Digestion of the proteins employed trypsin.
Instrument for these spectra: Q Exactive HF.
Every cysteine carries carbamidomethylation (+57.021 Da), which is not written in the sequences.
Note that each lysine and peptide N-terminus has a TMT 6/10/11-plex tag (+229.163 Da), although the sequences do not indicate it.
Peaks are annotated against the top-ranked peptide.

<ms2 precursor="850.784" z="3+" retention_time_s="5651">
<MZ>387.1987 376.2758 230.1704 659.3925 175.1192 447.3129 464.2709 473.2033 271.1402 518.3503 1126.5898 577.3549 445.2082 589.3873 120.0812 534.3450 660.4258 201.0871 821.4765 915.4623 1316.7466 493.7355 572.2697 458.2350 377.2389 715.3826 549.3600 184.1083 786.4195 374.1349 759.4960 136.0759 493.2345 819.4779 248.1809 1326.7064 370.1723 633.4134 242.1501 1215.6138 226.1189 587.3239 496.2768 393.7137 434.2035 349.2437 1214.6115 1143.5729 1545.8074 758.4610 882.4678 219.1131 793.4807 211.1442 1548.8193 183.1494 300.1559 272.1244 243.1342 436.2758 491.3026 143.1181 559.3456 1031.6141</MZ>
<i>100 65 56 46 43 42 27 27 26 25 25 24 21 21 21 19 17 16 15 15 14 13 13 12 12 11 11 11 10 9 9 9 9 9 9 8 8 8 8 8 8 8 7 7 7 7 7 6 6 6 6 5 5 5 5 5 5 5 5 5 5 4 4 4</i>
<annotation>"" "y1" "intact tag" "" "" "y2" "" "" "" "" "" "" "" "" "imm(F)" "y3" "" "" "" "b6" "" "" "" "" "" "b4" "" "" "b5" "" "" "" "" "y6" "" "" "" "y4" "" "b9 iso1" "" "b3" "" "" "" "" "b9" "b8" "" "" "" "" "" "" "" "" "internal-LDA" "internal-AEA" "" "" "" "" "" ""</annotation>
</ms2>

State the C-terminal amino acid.
It is lysine (K).

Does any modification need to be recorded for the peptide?
No, nothing to report.

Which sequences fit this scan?
DIEQAELDAVFAEAGEVSAK (near certain)

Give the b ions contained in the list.
b3, b4, b5, b6, b8 and b9.